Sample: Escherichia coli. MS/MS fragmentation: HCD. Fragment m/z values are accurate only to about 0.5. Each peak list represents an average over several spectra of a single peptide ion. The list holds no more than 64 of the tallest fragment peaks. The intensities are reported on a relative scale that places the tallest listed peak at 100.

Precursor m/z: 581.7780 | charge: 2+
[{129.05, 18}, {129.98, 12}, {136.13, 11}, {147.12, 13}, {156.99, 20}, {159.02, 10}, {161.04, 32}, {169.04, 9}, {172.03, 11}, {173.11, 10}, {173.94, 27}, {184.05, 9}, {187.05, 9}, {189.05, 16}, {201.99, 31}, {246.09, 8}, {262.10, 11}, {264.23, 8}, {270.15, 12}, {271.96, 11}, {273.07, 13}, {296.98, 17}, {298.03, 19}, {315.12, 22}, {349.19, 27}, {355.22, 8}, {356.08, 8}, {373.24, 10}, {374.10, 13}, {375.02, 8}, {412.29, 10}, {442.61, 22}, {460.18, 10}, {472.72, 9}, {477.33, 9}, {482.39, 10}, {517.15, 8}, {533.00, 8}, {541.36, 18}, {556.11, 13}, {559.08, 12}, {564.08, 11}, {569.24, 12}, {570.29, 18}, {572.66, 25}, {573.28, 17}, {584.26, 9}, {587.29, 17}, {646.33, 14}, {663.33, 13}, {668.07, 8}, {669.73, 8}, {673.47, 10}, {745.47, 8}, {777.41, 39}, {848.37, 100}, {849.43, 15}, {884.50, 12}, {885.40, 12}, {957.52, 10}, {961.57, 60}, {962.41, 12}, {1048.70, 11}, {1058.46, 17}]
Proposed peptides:
* NSLANWQSDK: 99%
Molecular formula: C49H75N15O18
Theoretical neutral mass: 1161.5415 Da
Matched intensity: 44%
Cleavages seen: 8 of 9
Protein: Alpha-2-macroglobulin (yfhM, P76578)
Position in protein: 218-227
Species: Escherichia coli
Order taken from the database: N1-S2
Fragment assignments:
y(7)	848.37
y(8)	961.57
y(6)	777.41
b(2)	201.99
y(3)	349.19
parent-H2O 2+	572.66
b(3)	315.12
y(1)-H2O	129.05
y(7) iso1	849.43
y(5)-NH3	646.33
y(1)	147.12
y(5)	663.33
y(8) iso1	962.41
b(8)-NH3	884.50
y(2)	262.10
imm. W	159.02
y(4)-NH3	460.18
y(4)	477.33
b(2)-H2O	184.05